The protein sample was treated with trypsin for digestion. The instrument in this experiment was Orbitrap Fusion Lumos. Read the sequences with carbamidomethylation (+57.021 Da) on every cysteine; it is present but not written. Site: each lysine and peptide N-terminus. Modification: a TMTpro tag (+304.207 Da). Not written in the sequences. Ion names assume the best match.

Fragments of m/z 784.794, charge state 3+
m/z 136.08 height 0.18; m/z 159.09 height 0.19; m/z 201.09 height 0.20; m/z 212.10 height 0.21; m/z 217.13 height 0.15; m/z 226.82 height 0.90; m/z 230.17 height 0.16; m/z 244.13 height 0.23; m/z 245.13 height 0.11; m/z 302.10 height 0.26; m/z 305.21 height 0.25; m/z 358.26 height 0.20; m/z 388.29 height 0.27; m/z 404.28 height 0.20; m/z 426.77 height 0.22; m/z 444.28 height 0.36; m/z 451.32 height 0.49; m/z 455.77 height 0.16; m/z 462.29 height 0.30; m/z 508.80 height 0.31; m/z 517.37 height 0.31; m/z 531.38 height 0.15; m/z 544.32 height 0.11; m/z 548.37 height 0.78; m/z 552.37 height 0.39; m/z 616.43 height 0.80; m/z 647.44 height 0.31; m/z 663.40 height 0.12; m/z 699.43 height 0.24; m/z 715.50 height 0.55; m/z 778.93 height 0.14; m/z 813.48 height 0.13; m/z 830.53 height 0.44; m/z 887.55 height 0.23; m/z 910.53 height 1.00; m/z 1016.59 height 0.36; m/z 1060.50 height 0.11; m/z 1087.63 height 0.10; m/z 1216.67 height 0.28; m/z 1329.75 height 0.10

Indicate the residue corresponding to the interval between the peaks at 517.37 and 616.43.
Gap 99.06: valine (V), residue mass 99.07.

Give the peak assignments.
y1 +K = 451.32, y2 +T = 552.37, y3 +F = 699.43, y4 +N = 813.48, y5 +P = 910.53, y5²⁺ = 455.77, b1 +V = 404.28, b2 +I = 517.37, b3 +V = 616.43, b4 +V = 715.50, b5 +D = 830.53, b6 +G = 887.55, b7 +E = 1016.59, b8 +A = 1087.63, b9 +E = 1216.67, b10 +L = 1329.75, int(EA) = 201.09, int(PN) = 212.10, int(DGE) = 302.10, tag ion = 305.21

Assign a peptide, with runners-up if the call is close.
VIVVDGEAELLPNFTK 99%

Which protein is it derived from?
Riboflavin biosynthesis protein RibD (ribD, Q6MHJ9), residues 243 to 258.